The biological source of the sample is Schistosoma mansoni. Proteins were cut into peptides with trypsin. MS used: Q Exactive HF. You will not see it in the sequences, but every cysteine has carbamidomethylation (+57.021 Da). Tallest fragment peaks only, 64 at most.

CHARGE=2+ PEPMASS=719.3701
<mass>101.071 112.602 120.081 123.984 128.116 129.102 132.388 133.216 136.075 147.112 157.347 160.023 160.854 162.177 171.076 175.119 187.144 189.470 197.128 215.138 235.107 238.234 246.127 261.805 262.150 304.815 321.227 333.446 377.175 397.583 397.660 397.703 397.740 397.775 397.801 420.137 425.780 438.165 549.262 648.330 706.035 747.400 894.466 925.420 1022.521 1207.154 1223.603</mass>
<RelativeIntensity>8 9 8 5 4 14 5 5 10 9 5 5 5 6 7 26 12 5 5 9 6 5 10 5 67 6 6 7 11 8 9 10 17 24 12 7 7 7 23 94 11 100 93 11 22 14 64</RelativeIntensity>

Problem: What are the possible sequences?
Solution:
  ITSNQFVVTADSR: 0.99

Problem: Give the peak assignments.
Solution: y7 747.400, y6 648.330, y8 894.466, y2 262.150, y11 1223.603, y1 175.119, y5 549.262, y9 1022.521, a2 187.144, y3 377.175, b2 215.138, imm. Q 101.071, imm. F 120.081, b2-H2O 197.128

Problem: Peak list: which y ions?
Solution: y1, y2, y3, y5, y6, y7, y8, y9 and y11.

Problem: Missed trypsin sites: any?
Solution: Zero missed sites.

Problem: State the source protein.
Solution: Putative neurobeachin (A0A3Q0KQA7), residues 2595 to 2607.